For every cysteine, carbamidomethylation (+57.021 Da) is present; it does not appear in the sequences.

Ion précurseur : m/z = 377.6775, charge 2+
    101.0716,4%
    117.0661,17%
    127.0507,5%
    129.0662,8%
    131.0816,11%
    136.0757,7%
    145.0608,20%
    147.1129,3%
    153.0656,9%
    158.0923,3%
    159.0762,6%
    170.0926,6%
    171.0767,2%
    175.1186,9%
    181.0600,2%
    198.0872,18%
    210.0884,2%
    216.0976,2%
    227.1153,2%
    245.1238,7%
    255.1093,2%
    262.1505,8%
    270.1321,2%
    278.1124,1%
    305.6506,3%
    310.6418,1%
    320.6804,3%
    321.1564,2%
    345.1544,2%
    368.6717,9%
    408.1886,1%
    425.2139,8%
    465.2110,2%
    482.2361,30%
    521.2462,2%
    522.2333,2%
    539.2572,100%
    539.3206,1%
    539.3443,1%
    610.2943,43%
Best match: GSAGGYSR
ID confidence: 99%
PTMs: none; Elemental formula: C30H47N11O12; Theoretical neutral mass: 753.3406 Da; Intensity explained: 90%; Observed mass: 753.340 Da
Matched peaks: y(1) +R at 175.1186 | y(2) +S at 262.1505 | y(3) +Y at 425.2139 | y(4) +G at 482.2361 | y(5) +G at 539.2572 | y(5)^2 at 270.1321 | y(6) +A at 610.2943 | y(6)^2 at 305.6506 | b(2) +GS at 145.0608 | b(3) +A at 216.0976 | y(1)-NH3 at 158.0923 | y(2)-NH3 at 245.1238 | y(3)-NH3 at 408.1886 | y(4)-NH3 at 465.2110 | y(5)-H2O at 521.2462 | y(5)-NH3 at 522.2333 | b(2)-H2O at 127.0507 | b(3)-H2O at 198.0872 | b(4)-H2O at 255.1093 | a(2) at 117.0661 | parent-H2O^2 at 368.6717 | int AG-CO at 101.0716 | int AG at 129.0662 | int SA-CO at 131.0816 | int SA at 159.0762 | int GGY at 278.1124 | Y immonium at 136.0757

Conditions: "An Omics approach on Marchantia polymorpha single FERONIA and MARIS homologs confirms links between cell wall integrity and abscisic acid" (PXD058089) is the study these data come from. This sample is of Marchantia polymorpha origin. Digestion protease: trypsin. Peptides were fragmented with HCD and the spectra were recorded on Q Exactive Plus.